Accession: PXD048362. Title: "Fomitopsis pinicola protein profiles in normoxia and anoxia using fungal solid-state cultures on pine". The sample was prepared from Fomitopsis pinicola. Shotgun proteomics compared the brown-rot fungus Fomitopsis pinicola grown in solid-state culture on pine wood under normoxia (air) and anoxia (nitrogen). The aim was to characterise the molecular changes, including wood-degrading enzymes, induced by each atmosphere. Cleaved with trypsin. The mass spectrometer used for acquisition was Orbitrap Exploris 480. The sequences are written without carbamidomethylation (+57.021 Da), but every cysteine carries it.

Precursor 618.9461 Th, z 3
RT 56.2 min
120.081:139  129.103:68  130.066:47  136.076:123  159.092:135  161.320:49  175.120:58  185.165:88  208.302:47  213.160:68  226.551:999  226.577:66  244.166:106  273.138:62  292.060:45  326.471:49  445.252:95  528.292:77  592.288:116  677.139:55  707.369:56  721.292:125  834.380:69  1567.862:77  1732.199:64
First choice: HYAAYDLENWM[Oxidation]GNVR, probability 0.90
Modifications: oxidation on M11; Formula: C82H115N23O25S; Calculated monoisotopic mass: 1853.8155 Da; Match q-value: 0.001; Measured neutral mass: 1853.816 Da
Explained peaks: {"136.08": "imm(Y)", "159.09": "imm(W)", "175.12": "y1", "273.14": "a2", "445.25": "y4", "528.29": "y5-CH4SO", "592.29": "y5", "721.29": "b6", "834.38": "b7"}